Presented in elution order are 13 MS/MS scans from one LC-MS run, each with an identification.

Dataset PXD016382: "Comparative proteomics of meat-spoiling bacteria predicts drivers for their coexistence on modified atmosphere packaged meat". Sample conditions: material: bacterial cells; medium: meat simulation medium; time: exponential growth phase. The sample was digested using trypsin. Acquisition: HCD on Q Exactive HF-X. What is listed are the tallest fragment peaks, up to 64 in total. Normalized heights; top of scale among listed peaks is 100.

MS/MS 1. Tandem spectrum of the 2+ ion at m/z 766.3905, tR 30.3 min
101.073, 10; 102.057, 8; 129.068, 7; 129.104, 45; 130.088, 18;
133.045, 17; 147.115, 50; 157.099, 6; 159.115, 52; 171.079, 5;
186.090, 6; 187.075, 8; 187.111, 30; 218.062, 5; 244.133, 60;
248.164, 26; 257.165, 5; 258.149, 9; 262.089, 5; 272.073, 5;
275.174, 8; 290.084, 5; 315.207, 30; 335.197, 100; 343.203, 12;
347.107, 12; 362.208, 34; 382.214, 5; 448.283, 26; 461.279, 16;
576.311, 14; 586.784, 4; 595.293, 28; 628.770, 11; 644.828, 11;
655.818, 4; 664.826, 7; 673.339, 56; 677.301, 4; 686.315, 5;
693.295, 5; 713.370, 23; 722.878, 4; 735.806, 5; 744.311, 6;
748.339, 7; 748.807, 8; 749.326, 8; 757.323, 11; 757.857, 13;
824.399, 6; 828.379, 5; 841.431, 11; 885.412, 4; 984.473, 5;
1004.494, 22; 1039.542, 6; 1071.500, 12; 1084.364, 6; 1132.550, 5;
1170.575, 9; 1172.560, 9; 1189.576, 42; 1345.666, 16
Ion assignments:
147.115  y1
275.174  y2
362.208  y3
461.279  y4
576.311  y5
713.370  y6
841.431  y7
1004.494  y8
1132.550  y9
1189.576  y10
595.293  y10^2
644.828  y11^2
1345.666  y12
673.339  y12^2
722.878  y13^2
187.111  b2
244.133  b3
343.203  b4
1071.500  b10
1170.575  b11
129.104  y1-18
130.088  y1-17
257.165  y2-18
258.149  y2-17
824.399  y7-17
1172.560  y10-17
586.784  y10-17^2
664.826  y12-17^2
382.214  b5-18
159.115  a2
315.207  a4
157.099  int. VG
186.090  int. GQ
101.073  immonium Q
What it could be:
  SVGVGQYQHDVSQK (prob. 99%)
Elemental formula: C65H102N20O23
Error: +15.5 ppm

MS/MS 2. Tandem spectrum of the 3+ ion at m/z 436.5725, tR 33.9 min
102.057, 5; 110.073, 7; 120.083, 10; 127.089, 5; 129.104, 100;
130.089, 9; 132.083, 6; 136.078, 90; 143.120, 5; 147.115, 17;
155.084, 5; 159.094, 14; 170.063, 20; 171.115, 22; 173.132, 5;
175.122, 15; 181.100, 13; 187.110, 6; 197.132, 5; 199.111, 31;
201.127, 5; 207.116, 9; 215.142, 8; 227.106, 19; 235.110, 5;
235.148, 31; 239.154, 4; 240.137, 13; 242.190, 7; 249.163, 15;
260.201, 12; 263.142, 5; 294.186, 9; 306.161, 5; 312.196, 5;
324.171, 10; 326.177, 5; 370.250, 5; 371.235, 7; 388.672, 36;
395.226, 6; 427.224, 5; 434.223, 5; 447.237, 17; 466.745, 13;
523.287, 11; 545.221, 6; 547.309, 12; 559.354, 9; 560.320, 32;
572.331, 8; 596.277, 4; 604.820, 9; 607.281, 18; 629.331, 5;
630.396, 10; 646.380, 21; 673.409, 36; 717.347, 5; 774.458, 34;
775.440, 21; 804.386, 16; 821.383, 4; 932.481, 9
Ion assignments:
260.201  y2
804.386  y7
932.481  y8
466.745  y8^2
523.287  y9^2
604.820  y10^2
263.142  b2
242.190  y2-18
370.250  y3-18
371.235  y3-17
235.148  a2
102.057  immonium E
136.078  immonium Y
What it could be:
  VYLKDEGDQKL (prob. 99%)
Elemental formula: C58H94N14O20
Error: +14.3 ppm

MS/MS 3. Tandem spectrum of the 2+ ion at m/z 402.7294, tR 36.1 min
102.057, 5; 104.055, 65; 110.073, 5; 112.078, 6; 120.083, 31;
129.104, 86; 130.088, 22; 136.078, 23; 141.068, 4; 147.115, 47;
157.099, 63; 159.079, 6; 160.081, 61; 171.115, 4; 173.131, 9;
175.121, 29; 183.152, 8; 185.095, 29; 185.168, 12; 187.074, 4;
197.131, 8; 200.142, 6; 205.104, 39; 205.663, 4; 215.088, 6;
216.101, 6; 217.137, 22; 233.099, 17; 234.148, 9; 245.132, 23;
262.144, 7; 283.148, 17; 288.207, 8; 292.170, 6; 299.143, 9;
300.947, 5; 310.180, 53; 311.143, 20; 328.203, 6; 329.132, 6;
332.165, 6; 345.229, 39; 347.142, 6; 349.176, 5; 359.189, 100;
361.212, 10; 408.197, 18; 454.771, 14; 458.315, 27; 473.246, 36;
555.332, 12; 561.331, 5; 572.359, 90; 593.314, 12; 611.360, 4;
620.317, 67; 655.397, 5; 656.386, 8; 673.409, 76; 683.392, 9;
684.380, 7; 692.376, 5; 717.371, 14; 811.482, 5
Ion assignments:
175.121  y1
288.207  y2
345.229  y3
458.315  y4
572.359  y5
673.409  y6
233.099  b2
347.142  b3
328.203  y3-17
555.332  y5-17
655.397  y6-18
656.386  y6-17
215.088  b2-18
329.132  b3-18
205.104  a2
104.055  immonium M
What it could be:
  MTNLGIR (prob. 99%)
Elemental formula: C33H61N11O10S
Error: +14.8 ppm

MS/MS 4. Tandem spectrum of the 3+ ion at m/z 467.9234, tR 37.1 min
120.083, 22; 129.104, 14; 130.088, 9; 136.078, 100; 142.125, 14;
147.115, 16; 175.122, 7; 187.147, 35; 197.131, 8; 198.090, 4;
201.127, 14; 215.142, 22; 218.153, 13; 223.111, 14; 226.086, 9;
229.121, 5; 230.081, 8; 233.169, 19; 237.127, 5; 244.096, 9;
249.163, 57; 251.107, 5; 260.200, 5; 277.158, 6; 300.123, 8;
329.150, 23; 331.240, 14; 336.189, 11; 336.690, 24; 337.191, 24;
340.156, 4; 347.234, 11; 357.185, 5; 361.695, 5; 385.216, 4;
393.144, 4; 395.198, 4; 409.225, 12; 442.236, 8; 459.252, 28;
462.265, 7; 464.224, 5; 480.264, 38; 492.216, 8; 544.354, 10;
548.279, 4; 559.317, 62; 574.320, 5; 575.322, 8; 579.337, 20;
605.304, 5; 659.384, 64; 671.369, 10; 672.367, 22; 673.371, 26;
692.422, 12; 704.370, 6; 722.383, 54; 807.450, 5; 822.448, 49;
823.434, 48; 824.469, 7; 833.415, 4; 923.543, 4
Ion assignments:
147.115  y1
260.200  y2
824.469  y7
923.543  y8
462.265  y8^2
229.121  b2
129.104  y1-18
130.088  y1-17
692.422  y6-17
807.450  y7-17
201.127  a2
136.078  immonium Y
What it could be:
  VESYVDNHVVLK (prob. 90%)
Elemental formula: C63H100N16O20
Error: +13.1 ppm
Likely also present: LYDNVIAK (2+, m/z 468.27): y2 218.153, b2 277.158, y3 331.240, y5 544.354, b5 605.304, y6 659.384, y7 822.448

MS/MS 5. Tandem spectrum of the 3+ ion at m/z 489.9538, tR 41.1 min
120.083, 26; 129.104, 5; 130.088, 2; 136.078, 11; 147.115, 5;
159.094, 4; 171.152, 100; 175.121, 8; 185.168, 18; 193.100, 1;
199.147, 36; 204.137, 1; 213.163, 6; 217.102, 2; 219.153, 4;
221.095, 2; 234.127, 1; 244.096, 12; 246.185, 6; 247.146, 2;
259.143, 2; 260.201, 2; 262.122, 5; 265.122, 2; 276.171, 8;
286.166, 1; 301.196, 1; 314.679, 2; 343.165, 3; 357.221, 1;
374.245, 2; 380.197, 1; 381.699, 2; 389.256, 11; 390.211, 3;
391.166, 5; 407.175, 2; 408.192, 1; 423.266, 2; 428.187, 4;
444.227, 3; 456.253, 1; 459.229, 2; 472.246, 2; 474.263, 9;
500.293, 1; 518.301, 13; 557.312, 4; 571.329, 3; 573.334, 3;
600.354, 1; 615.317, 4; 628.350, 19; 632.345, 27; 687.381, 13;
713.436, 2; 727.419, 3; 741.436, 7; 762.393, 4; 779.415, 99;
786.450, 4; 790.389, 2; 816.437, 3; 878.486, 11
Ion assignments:
147.115  y1
204.137  y2
571.329  y6
286.166  y6^2
727.419  y8
444.227  b4
557.312  b5
628.350  b6
314.679  b6^2
741.436  b7
129.104  y1-18
130.088  y1-17
600.354  a6
713.436  a7
What it could be:
  RTDAIALVGPNGVGK (prob. 90%)
Elemental formula: C63H110N20O20
Error: +13.0 ppm
Likely also present: VVFNEITR (2+, m/z 489.28): y1 175.121, b2 199.147, y2 276.171, y3 389.256, y4 518.301, y5 632.345, y6 779.415, y7 878.486

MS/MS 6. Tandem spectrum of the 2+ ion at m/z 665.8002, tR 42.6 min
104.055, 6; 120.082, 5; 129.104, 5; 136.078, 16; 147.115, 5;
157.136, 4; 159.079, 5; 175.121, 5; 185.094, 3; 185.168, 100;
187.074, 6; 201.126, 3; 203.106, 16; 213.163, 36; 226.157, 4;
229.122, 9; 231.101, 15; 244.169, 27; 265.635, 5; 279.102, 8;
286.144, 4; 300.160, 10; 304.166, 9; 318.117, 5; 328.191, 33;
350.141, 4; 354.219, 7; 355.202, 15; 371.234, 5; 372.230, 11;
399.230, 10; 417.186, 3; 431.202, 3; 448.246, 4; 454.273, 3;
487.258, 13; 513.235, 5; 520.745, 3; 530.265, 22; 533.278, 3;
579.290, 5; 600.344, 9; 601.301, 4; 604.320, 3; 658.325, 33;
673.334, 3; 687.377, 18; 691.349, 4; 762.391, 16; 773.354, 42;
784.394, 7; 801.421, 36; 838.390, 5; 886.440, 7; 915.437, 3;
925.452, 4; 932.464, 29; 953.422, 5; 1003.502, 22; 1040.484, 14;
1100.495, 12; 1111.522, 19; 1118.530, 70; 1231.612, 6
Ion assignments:
147.115  y1
448.246  y4
579.290  y5
838.390  y7
953.422  y8
1100.495  y9
231.101  b2
129.104  y1-18
201.126  y2-17
203.106  a2
104.055  immonium M
120.082  immonium F
What it could be:
  TEFDC(+57.02)VMTEAK (prob. 90%)
Elemental formula: C55H87N13O21S2
Error: +20.8 ppm
Likely also present: KGFAEASAYDAIDGAPEER (3+, m/z 666.32): y1 175.121, y2 304.166, y4 530.265, b5 533.278, y5 601.301, b6 604.320, y6 658.325, b7 691.349, b8 762.391, y7 773.354, y8 886.440, b9 925.452, b10 1040.484, b11 1111.522

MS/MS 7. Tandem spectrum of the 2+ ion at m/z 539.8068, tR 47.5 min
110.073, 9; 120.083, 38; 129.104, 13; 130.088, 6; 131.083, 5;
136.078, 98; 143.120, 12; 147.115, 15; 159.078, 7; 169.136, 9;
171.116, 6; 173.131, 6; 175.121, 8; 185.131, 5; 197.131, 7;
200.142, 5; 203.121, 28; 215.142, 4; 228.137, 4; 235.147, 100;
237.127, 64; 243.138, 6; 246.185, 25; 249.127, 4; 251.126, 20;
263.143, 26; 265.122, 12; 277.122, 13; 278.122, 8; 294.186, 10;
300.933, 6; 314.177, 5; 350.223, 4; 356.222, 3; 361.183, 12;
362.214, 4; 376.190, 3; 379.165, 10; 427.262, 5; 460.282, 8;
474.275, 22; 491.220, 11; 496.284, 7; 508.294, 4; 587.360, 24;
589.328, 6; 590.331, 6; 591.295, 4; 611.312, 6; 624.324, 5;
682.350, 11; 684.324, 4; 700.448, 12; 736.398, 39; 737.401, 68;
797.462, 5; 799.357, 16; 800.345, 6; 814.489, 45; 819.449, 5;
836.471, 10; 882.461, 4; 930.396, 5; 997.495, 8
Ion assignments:
175.121  y1
474.275  y4
587.360  y5
294.186  y5^2
700.448  y6
814.489  y7
265.122  b2
379.165  b3
797.462  y7-17
237.127  a2
136.078  immonium Y
What it could be:
  TYNLLIGER (prob. 99%)
Elemental formula: C48H79N13O15
Error: +15.9 ppm
Likely also present: TGLVHISEVADSYVK (3+, m/z 539.96): y1 147.115, b2 159.078, y2 246.185, y4 496.284, b5 508.294, y5 611.312, y6 682.350, y9 997.495

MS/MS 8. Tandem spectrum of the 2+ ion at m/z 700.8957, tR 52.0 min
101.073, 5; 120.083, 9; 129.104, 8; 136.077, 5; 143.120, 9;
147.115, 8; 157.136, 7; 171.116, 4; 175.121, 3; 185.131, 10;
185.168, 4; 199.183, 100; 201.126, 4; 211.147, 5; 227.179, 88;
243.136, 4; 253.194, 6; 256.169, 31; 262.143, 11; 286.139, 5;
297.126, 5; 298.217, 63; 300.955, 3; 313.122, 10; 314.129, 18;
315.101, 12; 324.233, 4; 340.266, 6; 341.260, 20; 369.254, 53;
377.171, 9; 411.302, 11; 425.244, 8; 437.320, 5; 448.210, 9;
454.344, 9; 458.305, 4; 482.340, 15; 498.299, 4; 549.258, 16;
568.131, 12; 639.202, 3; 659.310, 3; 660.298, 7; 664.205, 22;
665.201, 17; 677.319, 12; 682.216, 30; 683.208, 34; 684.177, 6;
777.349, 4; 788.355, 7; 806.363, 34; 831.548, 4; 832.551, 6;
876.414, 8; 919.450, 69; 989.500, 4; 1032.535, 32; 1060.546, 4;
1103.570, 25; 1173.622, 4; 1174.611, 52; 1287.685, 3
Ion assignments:
147.115  y1
262.143  y2
377.171  y3
448.210  y4
549.258  y5
677.319  y6
806.363  y7
919.450  y8
1032.535  y9
1103.570  y10
1174.611  y11
1287.685  y12
227.179  b2
298.217  b3
369.254  b4
482.340  b5
129.104  y1-18
659.310  y6-18
660.298  y6-17
788.355  y7-18
199.183  a2
341.260  a4
454.344  a5
157.136  int. LA-28
185.131  int. LA
243.136  int. IE
256.169  int. LAA
101.073  immonium Q
What it could be:
  LLAAIIEQTADDK (prob. 99%)
Elemental formula: C61H105N15O22
Error: +15.0 ppm
Likely also present: LILAIVQDQDSGK (2+, m/z 700.40): b3 340.266, b4 411.302, y7 777.349, y8 876.414, y9 989.500, y10 1060.546, y11 1173.622

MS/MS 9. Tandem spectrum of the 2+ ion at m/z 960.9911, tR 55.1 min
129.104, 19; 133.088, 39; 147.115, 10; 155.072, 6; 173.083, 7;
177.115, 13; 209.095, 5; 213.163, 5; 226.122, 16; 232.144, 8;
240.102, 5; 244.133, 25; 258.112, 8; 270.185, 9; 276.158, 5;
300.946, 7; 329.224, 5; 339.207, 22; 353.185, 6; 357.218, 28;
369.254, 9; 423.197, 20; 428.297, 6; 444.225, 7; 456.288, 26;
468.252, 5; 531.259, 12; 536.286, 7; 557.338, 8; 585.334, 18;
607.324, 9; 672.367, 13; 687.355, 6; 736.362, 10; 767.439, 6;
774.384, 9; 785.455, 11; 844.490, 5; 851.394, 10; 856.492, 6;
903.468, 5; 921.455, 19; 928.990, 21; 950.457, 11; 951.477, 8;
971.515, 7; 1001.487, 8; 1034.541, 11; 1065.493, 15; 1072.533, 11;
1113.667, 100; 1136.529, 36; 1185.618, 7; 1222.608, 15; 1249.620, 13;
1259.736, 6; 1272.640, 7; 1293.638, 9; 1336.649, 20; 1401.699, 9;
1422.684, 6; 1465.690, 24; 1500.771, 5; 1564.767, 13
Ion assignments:
147.115  y1
276.158  y2
423.197  y3
536.286  y4
607.324  y5
736.362  y6
851.394  y7
950.457  y8
1065.493  y9
1136.529  y10
1249.620  y11
1336.649  y12
1465.690  y13
1564.767  y14
903.468  y16^2
244.133  b2
357.218  b3
456.288  b4
585.334  b5
672.367  b6
785.455  b7
856.492  b8
971.515  b9
1185.618  b11
129.104  y1-18
1001.487  y9-64
1072.533  y10-64
1401.699  y13-64
1500.771  y14-64
226.122  b2-18
339.207  b3-18
767.439  b7-18
329.224  a3
557.338  a5
928.990  precursor-64^2
213.163  int. LV
What it could be:
  DKLVESIADVDEAIM(+15.99)EK (prob. 99%)
Elemental formula: C81H137N19O32S
Error: +14.5 ppm
Likely also present: EQLEEAGMIFSGVSPDGR (2+, m/z 961.47): y2 232.144, b2 258.112, y4 444.225, y5 531.259, y7 687.355, y8 774.384, y9 921.455, y10 1034.541, y12 1222.608, y13 1293.638, y14 1422.684

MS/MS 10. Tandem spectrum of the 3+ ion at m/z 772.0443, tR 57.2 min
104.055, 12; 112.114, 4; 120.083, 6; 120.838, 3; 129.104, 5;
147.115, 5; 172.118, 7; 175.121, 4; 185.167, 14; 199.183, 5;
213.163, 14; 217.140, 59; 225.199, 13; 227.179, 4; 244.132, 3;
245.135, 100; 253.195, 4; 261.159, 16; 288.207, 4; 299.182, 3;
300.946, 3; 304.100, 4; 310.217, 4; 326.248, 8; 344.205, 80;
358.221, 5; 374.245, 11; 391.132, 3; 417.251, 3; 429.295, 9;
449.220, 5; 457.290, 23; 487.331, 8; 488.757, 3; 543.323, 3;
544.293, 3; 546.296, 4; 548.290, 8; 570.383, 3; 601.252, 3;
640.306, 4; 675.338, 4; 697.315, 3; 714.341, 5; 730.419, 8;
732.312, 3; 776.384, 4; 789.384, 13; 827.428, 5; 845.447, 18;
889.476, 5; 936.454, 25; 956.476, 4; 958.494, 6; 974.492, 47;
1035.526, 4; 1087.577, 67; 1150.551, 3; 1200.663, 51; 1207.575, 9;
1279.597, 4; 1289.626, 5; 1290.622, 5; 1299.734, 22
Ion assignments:
175.121  y1
288.207  y2
417.251  y3
546.296  y4
675.338  y5
789.384  y6
936.454  y7
1035.526  y8
1150.551  y9
1207.575  y10
449.220  b4
548.290  b5
776.384  b7
889.476  b8
488.757  b9^2
1279.597  b12
640.306  b12^2
958.494  b9-18
104.055  immonium M
120.083  immonium F
What it could be:
  VPHDVPMLSMGDVFNEEEIR (prob. 99%)
Elemental formula: C100H156N26O33S2
Error: +14.7 ppm

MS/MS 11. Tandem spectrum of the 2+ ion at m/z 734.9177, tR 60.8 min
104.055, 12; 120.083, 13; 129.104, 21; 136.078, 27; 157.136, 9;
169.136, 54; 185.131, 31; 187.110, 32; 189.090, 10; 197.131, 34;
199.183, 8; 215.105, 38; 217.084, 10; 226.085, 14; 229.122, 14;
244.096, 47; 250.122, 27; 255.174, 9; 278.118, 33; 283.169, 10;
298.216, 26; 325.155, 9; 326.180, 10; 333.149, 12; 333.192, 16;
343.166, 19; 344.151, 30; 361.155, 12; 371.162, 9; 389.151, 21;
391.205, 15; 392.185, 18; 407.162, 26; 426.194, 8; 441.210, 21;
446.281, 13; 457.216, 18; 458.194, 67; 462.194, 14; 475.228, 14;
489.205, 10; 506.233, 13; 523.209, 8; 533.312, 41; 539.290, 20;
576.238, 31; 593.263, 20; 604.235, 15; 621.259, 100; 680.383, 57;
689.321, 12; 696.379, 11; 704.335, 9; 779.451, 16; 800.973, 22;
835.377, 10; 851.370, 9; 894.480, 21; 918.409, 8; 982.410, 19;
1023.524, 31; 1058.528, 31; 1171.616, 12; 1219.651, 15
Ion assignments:
1058.528  y9
1171.616  y10
185.131  b2
298.216  b3
157.136  a2
120.083  immonium F
136.078  immonium Y
What it could be:
  LALLSELNFTGYK (prob. 90%)
Elemental formula: C69H109N15O20
Error: +16.0 ppm

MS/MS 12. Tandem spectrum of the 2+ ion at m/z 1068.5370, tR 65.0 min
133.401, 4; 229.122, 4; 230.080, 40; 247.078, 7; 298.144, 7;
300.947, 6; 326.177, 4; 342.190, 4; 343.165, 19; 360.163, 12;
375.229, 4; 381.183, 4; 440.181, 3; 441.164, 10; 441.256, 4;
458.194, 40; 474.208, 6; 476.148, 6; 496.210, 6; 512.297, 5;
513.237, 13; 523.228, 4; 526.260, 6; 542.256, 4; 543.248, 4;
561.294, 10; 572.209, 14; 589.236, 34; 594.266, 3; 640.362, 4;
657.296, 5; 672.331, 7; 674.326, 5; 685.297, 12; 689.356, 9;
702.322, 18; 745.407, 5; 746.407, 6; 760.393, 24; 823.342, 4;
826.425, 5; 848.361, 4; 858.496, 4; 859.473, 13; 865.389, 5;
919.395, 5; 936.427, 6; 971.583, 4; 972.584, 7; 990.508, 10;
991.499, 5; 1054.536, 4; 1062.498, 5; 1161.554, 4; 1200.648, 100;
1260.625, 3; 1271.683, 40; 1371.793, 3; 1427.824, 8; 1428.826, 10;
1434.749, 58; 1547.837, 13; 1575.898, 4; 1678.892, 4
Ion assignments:
375.229  y3
561.294  y5
689.356  y6
760.393  y7
990.508  y9
1200.648  y11
1271.683  y12
1434.749  y13
1547.837  y14
230.080  b2
343.165  b3
458.194  b4
589.236  b5
702.322  b6
865.389  b7
936.427  b8
672.331  y6-17
440.181  b4-18
441.164  b4-17
572.209  b5-17
685.297  b6-17
848.361  b7-17
919.395  b8-17
674.326  a6
229.122  int. ID
247.078  int. DM
342.190  int. PIM
360.163  int. IDM
441.256  int. PIMV
474.208  int. NIDM
512.297  int. PIMVA
523.228  int. DMIY
640.362  int. PIMVAQ
What it could be:
  DNIDMIYAPIMVAQGELDK (prob. 98%)
Elemental formula: C93H150N22O31S2
Error: +14.8 ppm

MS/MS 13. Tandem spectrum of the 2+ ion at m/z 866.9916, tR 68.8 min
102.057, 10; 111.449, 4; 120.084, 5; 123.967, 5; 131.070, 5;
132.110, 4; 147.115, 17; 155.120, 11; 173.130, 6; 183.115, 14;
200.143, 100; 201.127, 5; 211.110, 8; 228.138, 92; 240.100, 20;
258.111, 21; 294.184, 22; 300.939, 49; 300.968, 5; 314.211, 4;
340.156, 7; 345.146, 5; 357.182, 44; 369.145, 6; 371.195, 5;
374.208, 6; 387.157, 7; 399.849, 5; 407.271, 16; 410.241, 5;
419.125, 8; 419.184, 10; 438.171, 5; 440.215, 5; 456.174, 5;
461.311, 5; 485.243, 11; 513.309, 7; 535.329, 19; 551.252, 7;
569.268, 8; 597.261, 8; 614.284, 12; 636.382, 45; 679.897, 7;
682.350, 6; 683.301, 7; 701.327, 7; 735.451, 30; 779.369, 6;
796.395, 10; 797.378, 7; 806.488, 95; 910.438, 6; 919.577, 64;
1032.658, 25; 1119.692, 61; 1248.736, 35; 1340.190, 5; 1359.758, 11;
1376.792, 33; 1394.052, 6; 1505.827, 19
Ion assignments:
147.115  y1
294.184  y2
407.271  y3
535.329  y4
636.382  y5
735.451  y6
806.488  y7
919.577  y8
1032.658  y9
1119.692  y10
1248.736  y11
1376.792  y12
1505.827  y13
228.138  b2
357.182  b3
485.243  b4
614.284  b5
701.327  b6
1359.758  y12-17
679.897  y12-18^2
211.110  b2-17
340.156  b3-17
597.261  b5-17
683.301  b6-18
796.395  b7-18
797.378  b7-17
200.143  a2
173.130  int. SL-28
183.115  int. SL-18
201.127  int. SL
240.100  int. EQ-18
258.111  int. EQ
314.211  int. SLI
345.146  int. QES
369.145  int. EQE-18
371.195  int. LEQ
387.157  int. EQE
102.057  immonium E
120.084  immonium F
What it could be:
  NLEQESLIAVTQLFK (prob. 99%)
Elemental formula: C78H129N19O25
Error: +16.1 ppm